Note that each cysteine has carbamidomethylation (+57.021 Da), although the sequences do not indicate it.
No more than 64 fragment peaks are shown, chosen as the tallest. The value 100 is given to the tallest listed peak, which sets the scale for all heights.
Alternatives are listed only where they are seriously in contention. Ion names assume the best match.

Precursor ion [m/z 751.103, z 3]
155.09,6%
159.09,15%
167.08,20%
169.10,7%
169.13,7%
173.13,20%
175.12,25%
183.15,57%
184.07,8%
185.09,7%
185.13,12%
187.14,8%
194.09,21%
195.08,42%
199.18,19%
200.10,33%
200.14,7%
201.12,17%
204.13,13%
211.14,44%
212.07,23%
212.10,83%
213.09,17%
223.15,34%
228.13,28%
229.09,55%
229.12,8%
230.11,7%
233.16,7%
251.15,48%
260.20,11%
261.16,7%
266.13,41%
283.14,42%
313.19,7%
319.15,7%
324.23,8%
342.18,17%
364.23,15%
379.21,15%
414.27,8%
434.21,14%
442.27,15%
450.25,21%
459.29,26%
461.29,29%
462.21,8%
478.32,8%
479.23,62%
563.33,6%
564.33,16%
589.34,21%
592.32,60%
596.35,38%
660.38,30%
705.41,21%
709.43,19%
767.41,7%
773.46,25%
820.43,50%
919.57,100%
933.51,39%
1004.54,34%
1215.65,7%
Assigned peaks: 260.20 y2 +LK | 459.29 y4 +QA | 596.35 y5 +H | 709.43 y6 +L | 919.57 y8 +PL | 229.09 b2 +NN | 342.18 b3 +I | 479.23 b4 +H | 592.32 b5 +I | 705.41 b6 +I | 820.43 b7 +D | 933.51 b8 +L | 1004.54 b9 +A | 442.27 y4-17 | 212.07 b2-17 | 462.21 b4-17 | 1215.65 b11-18 | 564.33 a5 | 313.19 int. LAQ | 324.23 int. PLL | 364.23 int. IHI | 379.21 int. LHQ | 450.25 int. LHQA | 461.29 int. PLLH | 589.34 int. PLLHQ | 660.38 int. PLLHQA
Putative peptide: NNIHIIDLAQTVPLLHQALK
Match probability: 0.99
Calculated monoisotopic mass: 2250.2848 Da | Intensity explained: 49% | Bonds covered: 13 of 19 | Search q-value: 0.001 | Residues whose order the peaks leave open: Q10-V12, P13-L14, Q17-A18, L19-K20

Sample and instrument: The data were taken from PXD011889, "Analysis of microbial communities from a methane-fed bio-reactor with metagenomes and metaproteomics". Urea lysis with sonication, reduction/alkylation, two-step trypsin digestion, high-pH reverse-phase fractionation pooled into four fractions; nanoLC (EASY-nLC 1000) C18 gradient, NSI, Q Exactive Plus data-dependent MS/MS (top 20). Sample details: organism: bioreactor microbial community (Methylocystis, Pseudoxanthomonas, Meiothermus); treatment: methane with selenate as electron acceptor. Peptides were produced with trypsin as the protease. MS/MS on Q Exactive Plus, fragmentation by HCD.